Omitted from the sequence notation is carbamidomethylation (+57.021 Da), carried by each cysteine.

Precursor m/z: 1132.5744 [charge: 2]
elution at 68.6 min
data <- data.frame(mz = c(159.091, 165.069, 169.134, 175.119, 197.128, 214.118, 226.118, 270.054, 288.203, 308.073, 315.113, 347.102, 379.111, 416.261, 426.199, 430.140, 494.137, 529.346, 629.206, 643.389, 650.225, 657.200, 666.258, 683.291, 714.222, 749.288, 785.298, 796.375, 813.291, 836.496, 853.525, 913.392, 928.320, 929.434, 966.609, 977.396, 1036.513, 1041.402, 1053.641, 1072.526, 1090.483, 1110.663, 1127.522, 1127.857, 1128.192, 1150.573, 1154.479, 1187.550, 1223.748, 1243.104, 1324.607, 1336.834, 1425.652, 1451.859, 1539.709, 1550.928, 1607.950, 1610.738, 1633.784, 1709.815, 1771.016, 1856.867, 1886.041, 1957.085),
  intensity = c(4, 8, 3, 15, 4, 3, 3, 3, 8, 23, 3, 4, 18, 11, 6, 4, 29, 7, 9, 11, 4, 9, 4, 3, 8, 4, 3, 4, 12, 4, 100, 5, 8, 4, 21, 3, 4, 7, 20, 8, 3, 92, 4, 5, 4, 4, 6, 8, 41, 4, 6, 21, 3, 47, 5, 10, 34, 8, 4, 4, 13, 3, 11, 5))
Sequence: M[+15.9949]CADYGVDLLGSLPLNLQIR (near certain, 99%)
Modifications: oxidation on M1
Molecular formula: C98H162N26O31S2
Calculated monoisotopic mass: 2263.1341 Da
Error: +0.1 ppm
Matched intensity: 83%
Bond coverage: 17 of 19
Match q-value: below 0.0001
Explained peaks: 175.119 y1; 288.203 y2; 416.261 y3; 529.346 y4; 643.389 y5; 853.525 y7; 966.609 y8; 1053.641 y9; 1110.663 y10; 1223.748 y11; 1336.834 y12; 1451.859 y13; 1550.928 y14; 1607.950 y15; 1771.016 y16; 1886.041 y17; 1957.085 y18; 308.073 b2; 379.111 b3; 494.137 b4; 657.200 b5; 714.222 b6; 813.291 b7; 928.320 b8; 1041.402 b9; 1154.479 b10; 836.496 y7-NH3; 315.113 b3-CH4SO; 430.140 b4-CH4SO; 650.225 b6-CH4SO; 749.288 b7-CH4SO; 1090.483 b10-CH4SO; 629.206 a5; 785.298 a7; 347.102 int. CAD

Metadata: The sample analysed here came from Cupriavidus necator H16. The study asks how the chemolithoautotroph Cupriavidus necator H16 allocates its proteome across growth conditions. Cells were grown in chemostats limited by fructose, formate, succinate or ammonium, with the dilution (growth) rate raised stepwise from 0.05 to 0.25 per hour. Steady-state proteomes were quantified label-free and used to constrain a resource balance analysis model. Experimental condition: strain: H16 (DSM 428); genome: GCA_000009285.2; material: whole cells; setting: chemostat steady state; medium: minimal medium, ammonium limitation (fructose carbon source); dilution rate: 0.20 per hour. Cleavage enzyme: trypsin. Instrument: Q Exactive HF (fragmentation by HCD).